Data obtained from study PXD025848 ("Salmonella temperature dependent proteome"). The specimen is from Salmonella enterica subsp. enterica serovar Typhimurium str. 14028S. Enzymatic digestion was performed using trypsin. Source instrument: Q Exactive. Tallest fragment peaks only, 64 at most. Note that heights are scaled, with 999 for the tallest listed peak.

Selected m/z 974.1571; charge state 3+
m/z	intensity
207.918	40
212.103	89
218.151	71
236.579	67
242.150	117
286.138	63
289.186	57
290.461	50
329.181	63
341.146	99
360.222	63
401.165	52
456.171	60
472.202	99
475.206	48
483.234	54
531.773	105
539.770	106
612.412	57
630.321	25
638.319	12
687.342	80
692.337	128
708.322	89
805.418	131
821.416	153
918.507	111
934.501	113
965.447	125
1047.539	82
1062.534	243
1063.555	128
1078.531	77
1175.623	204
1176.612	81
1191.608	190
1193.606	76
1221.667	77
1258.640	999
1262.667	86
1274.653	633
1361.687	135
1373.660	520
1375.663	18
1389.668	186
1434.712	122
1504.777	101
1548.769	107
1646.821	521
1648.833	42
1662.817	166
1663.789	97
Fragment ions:
218.151: y2
289.186: y3
360.222: y4
692.337: y7
805.418: y8
918.507: y9
1047.539: y10
1258.640: y12
1373.660: y13
687.342: y13++
242.150: b2
965.447: b7
483.234: b7++
1078.531: b8
539.770: b8++
1191.608: b9
1262.667: b10
1434.712: b12
1662.817: b14
212.103: int PN
286.138: int DGI
341.146: int PNE
401.165: int DGID
456.171: int DPNE
Plausible peptides:
1. LQQYREM(+15.99)LIADGIDPNELLNSMAAAK	99%
Modifications: oxidation on M7
Precursor error: +0.8 ppm
Intensity explained: 51%
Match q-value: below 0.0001
Neutral mass: 2919.449 Da